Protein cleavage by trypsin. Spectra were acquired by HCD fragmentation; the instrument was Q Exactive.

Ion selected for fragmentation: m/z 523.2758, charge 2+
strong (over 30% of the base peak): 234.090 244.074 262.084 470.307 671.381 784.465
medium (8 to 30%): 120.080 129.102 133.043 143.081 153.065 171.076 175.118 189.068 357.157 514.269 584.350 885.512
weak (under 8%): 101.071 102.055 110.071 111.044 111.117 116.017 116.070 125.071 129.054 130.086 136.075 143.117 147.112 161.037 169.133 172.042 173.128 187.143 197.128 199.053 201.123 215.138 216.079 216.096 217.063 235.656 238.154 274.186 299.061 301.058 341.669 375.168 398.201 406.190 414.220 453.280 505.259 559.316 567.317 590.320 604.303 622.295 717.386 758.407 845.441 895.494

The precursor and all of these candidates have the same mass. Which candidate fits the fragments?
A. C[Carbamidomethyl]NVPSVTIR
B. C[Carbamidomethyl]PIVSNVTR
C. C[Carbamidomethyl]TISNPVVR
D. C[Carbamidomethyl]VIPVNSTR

C fits best.

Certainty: firm, 99%
Peak annotations: 671.381 (y6), 784.465 (y7), 470.307 (y4), 234.090 (a2), 262.084 (b2), 244.074 (b2-H2O), 175.118 (y1), 133.043 (a1), 584.350 (y5), 885.512 (y8), 357.157 (b3-H2O), 514.269 (parent-H2O²⁺), 201.123 (int. IS), 187.143 (int. TI-CO), 173.128 (int. IS-CO), 453.280 (y4-NH3), 274.186 (y2), 215.138 (int. TI), 375.168 (b3), 567.317 (y5-NH3), 197.128 (int. PV), 169.133 (int. PV-CO), 398.201 (int. SNPV), 235.656 (y4²⁺)